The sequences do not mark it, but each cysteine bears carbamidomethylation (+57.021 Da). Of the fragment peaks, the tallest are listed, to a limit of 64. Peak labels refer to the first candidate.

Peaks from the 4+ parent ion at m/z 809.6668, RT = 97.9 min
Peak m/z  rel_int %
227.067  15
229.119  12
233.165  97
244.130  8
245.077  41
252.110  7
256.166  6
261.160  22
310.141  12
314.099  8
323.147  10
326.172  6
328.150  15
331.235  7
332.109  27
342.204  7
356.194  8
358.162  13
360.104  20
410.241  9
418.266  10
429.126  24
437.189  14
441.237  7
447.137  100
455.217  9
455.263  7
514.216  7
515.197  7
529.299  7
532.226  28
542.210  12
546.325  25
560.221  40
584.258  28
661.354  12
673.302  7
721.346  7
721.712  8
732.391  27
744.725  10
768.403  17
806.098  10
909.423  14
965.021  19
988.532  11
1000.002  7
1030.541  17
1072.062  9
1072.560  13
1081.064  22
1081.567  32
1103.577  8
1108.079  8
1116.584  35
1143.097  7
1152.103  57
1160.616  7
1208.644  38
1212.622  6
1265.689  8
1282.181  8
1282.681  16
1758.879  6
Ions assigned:
mz,ion
331.235,y3 +LAK
418.266,y4 +S
546.325,y5 +Q
661.354,y6 +D
732.391,y7 +A
1160.616,y20++
1282.181,y23++ +AAT
332.109,b3 +SDE
447.137,b4 +D
560.221,b5 +I
673.302,b6 +I
529.299,y5-NH3
1152.103,y20-NH3++
314.099,b3-H2O
429.126,b4-H2O
542.210,b5-H2O
532.226,a5
244.130,internal AAT
256.166,internal IAA
310.141,internal PTE-H2O
328.150,internal PTE
342.204,internal DII
358.162,internal EDI
360.104,internal DED
441.237,internal PTEI
1282.681,y23++ isotope
Call: SDEDIIAATMTELERLFPTEIKADQSLAK
Conf.: good
Other contenders: nothing close
PTMs: none; Formula: C140H231N35O50S; Cleavages seen: 10 of 28; Protein match: Phytoene dehydrogenase (PDS, Q6J213); Organism: Chlamydomonas reinhardtii; Precursor neutral mass: 3234.638 Da; Residues the ladder does not order: S1-E3, A7-T9, M10-K22, L27-K29

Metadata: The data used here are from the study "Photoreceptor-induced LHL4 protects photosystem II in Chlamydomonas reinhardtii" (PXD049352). Sampled organism(s): Chlamydomonas reinhardtii. The enzyme used for digestion was trypsin. Measurements were performed with Orbitrap Exploris 480 as the instrument.